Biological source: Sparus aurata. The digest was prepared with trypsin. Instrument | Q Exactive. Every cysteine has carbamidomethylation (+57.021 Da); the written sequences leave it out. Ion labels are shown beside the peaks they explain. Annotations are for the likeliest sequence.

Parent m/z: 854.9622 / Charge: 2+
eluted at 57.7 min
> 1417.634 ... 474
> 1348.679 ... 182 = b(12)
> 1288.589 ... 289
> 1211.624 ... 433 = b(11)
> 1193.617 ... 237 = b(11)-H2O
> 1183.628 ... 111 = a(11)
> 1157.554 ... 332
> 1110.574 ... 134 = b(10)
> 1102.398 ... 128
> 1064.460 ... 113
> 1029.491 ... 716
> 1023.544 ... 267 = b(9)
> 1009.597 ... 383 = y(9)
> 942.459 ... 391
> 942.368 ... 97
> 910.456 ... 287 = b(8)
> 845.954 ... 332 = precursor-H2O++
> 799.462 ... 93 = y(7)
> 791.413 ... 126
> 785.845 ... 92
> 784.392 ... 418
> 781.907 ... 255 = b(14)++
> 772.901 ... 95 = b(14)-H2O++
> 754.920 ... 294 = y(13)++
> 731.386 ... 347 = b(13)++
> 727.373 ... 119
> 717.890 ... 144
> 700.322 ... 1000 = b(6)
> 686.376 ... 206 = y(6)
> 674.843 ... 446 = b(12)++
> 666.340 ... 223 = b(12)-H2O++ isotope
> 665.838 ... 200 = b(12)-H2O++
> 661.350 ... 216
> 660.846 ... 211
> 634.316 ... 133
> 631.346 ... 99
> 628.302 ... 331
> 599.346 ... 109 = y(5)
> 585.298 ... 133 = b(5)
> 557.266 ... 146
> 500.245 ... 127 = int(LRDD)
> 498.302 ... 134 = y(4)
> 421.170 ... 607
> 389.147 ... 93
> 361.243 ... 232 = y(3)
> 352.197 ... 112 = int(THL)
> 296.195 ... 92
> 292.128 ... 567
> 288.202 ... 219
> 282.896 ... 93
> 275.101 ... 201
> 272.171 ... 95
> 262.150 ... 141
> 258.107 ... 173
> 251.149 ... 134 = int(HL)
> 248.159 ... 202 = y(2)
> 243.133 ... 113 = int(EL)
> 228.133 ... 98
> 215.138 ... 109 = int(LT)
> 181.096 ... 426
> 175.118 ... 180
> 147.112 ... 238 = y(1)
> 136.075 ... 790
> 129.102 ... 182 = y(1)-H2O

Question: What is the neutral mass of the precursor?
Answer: 1707.910 Da, from (m/z − 1.00728) × 2.

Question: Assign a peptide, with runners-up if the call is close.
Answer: AELRDDPIISTHLTK (near certain)

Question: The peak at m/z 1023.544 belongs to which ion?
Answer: The ion b(9) accounts for m/z 1023.544: the first 9 residues (AELRDDPII), charge 1+.

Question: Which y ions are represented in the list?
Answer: y1, y2, y3, y4, y5, y6, y7, y9 and y13.

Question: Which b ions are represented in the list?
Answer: b5, b6, b8, b9, b10, b11, b12, b13 and b14.